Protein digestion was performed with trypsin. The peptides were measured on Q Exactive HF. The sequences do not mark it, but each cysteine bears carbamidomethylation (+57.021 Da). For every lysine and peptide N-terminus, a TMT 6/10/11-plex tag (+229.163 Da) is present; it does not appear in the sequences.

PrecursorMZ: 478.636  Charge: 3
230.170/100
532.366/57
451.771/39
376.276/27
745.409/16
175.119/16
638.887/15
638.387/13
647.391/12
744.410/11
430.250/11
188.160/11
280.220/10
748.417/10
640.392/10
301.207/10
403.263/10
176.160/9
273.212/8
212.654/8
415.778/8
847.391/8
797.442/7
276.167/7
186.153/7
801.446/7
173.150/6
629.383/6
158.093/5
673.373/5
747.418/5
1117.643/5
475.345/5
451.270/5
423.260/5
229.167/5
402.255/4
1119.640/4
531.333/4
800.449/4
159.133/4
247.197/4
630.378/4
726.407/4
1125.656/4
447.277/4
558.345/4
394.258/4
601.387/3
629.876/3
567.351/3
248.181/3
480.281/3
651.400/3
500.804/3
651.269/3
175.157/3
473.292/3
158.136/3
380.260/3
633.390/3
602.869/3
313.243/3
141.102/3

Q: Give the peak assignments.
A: y1 +K 376.276; y2 +V 475.345; y3 +G 532.366; y4 +N(deam) 647.391; y6^2+ +EK 567.351; b1 +A 301.207; b2 +E 430.250; b3^2+ +K 394.258; b4^2+ +N(deam) 451.771; b5^2+ +G 480.281; y4-18 629.383; y6-18^2+ 558.345; a1 273.212; a2 402.255; tag ion 230.170

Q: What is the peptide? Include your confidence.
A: AEKN(deam)GVK
Posterior probability: 99%

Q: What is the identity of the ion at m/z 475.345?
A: What appears at m/z 475.345 is y2, namely the last 2 residues (VK), charge 1+.

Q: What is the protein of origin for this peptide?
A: Phosphoglycerate kinase 1 (Pgk1, P09411), residues 273 to 279 (other genes whose proteins hold it: 1).

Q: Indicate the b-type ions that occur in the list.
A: b1, b2, b3, b4 and b5.